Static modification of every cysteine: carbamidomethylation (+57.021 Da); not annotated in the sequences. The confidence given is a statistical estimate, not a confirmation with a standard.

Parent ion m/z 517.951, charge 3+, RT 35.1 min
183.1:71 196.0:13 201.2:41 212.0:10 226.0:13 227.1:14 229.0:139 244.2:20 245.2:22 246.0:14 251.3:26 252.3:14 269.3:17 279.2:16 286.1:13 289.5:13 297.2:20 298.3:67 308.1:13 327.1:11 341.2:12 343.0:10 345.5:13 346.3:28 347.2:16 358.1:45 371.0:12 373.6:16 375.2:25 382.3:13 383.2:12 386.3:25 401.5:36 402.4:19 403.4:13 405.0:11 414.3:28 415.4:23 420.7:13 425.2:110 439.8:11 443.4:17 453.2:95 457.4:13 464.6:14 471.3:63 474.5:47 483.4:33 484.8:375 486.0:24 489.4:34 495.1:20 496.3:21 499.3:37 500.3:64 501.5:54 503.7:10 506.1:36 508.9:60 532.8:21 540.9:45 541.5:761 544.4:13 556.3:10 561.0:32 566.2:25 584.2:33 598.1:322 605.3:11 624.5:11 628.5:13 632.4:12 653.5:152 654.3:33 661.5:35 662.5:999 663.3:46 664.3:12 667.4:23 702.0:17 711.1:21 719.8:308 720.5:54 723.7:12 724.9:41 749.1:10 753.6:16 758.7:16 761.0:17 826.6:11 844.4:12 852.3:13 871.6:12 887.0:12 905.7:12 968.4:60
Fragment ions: [(229.0, "b2+"), (358.1, "b3+"), (453.2, "b4-H2O+"), (471.3, "b4+"), (484.8, "y7++"), (541.5, "y8++"), (566.2, "b5-H2O+"), (584.2, "b5+"), (598.1, "y9++"), (653.5, "y10-H2O++"), (662.5, "y10++"), (719.8, "y11++"), (968.4, "y7+")]
Interpretation: LDELLPLYYKER
Posterior probability: 99%
Mods: none
Molecular formula: C73H114N16O21
Matched intensity: 63%
Cleavages seen: 5 of 11
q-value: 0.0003
Order not fixed by the main ion series: P6-R12

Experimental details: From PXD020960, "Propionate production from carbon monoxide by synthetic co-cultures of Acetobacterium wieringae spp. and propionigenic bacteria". Species listed for the study: Acetobacterium wieringae and Anaerotignum neopropionicum DSM 3847. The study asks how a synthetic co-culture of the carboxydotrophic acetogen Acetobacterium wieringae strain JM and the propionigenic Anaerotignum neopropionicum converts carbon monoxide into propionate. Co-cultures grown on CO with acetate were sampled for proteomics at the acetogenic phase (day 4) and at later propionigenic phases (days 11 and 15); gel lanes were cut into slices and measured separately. Recorded for this sample: strain: Acetobacterium wieringae strain JM + Anaerotignum neopropionicum DSM 3847; material: cell pellet; treatment: carbon monoxide with 20 mM acetate; medium: basal medium with 1 mM formate, 0.1 g/L yeast extract, 20 mM acetate, CO/N2/CO2 (50:30:20) headspace; time: day 4; extract: SDS lysate, in-gel trypsin digest; fraction: gel slice 1. The protein sample was treated with trypsin for digestion. Instrument: LTQ Orbitrap (fragmentation by CID). Fragment tolerance: 0.5 m/z.